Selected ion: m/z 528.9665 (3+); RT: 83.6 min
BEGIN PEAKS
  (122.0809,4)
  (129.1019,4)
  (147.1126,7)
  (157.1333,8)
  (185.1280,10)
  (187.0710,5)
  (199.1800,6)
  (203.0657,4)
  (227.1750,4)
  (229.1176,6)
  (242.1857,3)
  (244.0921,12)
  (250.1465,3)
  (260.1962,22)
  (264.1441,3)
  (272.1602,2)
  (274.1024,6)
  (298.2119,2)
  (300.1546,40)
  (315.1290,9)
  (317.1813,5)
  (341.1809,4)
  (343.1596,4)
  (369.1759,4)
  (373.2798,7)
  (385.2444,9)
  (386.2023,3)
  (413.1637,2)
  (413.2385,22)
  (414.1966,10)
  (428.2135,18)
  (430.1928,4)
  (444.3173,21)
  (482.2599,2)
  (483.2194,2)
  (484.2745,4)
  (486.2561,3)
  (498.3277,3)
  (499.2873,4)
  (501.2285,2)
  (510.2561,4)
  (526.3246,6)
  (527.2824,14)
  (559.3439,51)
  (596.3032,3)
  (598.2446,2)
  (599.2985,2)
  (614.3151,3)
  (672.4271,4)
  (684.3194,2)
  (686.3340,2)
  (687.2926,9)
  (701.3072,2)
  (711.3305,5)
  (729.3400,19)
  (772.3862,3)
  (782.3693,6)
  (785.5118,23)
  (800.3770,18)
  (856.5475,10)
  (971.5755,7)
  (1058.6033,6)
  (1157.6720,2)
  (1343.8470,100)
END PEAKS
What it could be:
* IADQVSDAILDAILK - 99%
Modifications: none
Molecular formula: C70H121N17O24
Theoretical neutral mass: 1583.8770 Da
Precursor error: +0.4 ppm
Share of listed intensity explained: 70%
Measured neutral mass: 1583.878 Da
Peak assignments:
* 147.1126 = y1 +K
* 260.1962 = y2 +L
* 373.2798 = y3 +I
* 444.3173 = y4 +A
* 559.3439 = y5 +D
* 672.4271 = y6 +L
* 785.5118 = y7 +I
* 856.5475 = y8 +A
* 971.5755 = y9 +D
* 1058.6033 = y10 +S
* 1157.6720 = y11 +V
* 185.1280 = b2 +IA
* 300.1546 = b3 +D
* 428.2135 = b4 +Q
* 527.2824 = b5 +V
* 614.3151 = b6 +S
* 729.3400 = b7 +D
* 800.3770 = b8 +A
* 129.1019 = y1-H2O
* 242.1857 = y2-H2O
* 510.2561 = b5-NH3
* 596.3032 = b6-H2O
* 711.3305 = b7-H2O
* 782.3693 = b8-H2O
* 157.1333 = a2
* 272.1602 = a3
* 499.2873 = a5
* 772.3862 = a8
* 187.0710 = internal AD
* 199.1800 = internal IL-CO
* 203.0657 = internal SD
* 227.1750 = internal IL
* 229.1176 = internal LD
* 244.0921 = internal DQ
* 274.1024 = internal SDA
* 298.2119 = internal AIL
* 315.1290 = internal ADQ
* 343.1596 = internal DQV
* 413.2385 = internal DAIL
* 414.1966 = internal ADQV
* 430.1928 = internal DQVS

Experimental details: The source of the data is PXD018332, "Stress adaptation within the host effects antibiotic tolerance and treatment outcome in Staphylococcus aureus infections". The material is from Staphylococcus aureus. Sample details: extract: insoluble protein fraction, trypsin digest. Digestion: trypsin. The instrument used was Q Exactive.